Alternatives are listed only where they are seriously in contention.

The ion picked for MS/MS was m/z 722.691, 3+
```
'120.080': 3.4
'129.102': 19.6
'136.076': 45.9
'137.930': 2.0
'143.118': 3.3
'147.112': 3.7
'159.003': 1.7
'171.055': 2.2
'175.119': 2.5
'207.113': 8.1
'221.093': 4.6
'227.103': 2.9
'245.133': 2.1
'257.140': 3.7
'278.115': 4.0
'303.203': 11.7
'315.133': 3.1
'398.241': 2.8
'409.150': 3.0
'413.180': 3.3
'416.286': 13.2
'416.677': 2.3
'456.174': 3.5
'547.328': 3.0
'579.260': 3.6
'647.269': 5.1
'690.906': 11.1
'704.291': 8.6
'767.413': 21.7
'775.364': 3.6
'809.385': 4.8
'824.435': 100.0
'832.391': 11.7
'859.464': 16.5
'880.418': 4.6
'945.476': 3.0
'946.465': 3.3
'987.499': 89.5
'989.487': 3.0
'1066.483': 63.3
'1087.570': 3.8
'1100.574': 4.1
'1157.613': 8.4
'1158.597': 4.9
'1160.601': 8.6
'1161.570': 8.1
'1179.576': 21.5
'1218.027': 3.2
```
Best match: SFKPEYGAEGIYGGYMLGVK, 98%
Modifications: none
Elemental formula: C101H148N22O29S
Theoretical neutral mass: 2165.0503 Da
Intensity explained: 79%
Bond coverage: 11 of 19
Protein: Coatomer subunit beta' (LOC113504086, A0A7E5WMN1)
Measured neutral mass: 2165.051 Da
Order not fixed by the main ion series: S1-G7, G14-Y15, G18-V19
Ion assignments:
ion	m/z
y1	147.112
y3	303.203
y4	416.286
y5	547.328
y7	767.413
y8	824.435
y9	987.499
y10	1100.574
y11	1157.613
b7	809.385
b8	880.418
b10	1066.483
b11	1179.576
y1-H2O	129.102
b11-H2O	1161.570
a2	207.113
YG internal	221.093
PE internal	227.103
ML internal	245.133
YGG internal	278.115
PEYGAE internal	647.269
imm. F	120.080
imm. Y	136.076

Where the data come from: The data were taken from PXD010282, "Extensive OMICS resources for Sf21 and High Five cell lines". The study's record names Spodoptera frugiperda and Trichoplusia ni. Proteins were subjected to digestion with trypsin. Processing: isotope clusters collapsed and converted to charge 1; other peaks left as measured.